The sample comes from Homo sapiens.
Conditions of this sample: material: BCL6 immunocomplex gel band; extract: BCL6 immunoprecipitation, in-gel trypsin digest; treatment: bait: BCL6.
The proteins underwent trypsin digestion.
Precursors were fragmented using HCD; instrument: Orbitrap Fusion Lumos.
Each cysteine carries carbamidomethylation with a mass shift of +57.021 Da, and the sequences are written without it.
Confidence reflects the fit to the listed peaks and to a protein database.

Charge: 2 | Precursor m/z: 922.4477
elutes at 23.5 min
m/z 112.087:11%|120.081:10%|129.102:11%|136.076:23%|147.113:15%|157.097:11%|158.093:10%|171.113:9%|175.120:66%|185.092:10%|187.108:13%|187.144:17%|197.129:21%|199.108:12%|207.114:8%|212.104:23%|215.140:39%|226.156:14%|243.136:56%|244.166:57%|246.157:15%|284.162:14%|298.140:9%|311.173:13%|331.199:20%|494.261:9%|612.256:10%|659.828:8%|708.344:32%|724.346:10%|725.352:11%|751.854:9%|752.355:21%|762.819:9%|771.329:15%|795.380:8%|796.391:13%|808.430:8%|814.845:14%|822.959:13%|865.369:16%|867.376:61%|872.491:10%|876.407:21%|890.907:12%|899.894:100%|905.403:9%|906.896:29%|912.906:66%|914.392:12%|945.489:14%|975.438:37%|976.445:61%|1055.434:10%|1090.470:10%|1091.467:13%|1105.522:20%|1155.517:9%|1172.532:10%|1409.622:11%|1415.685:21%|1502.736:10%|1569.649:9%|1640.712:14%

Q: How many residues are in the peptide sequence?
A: The peptide is 16 residues long.

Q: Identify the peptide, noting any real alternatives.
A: {"LEVSPNVCHSNIYSPK": "90%"}

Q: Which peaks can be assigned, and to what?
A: 129.102 y1-18, 136.076 imm Y, 147.113 y1, 215.140 a2, 226.156 y2-18, 243.136 b2, 244.166 y2, 284.162 int VSP, 311.173 int PNV, 331.199 y3, 494.261 y4, 708.344 y12^2, 751.854 y13^2, 808.430 y7, 945.489 y8, 1105.522 y9, 1415.685 y12

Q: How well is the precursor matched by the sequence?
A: From the calculated m/z, 922.4540, an error of -6.8 ppm follows.

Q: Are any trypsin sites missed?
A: None.

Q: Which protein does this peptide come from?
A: B-cell lymphoma 6 protein (BCL6, P41182), residues 247 to 262.

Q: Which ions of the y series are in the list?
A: y1, y2, y3, y4, y7, y8, y9, y12 and y13.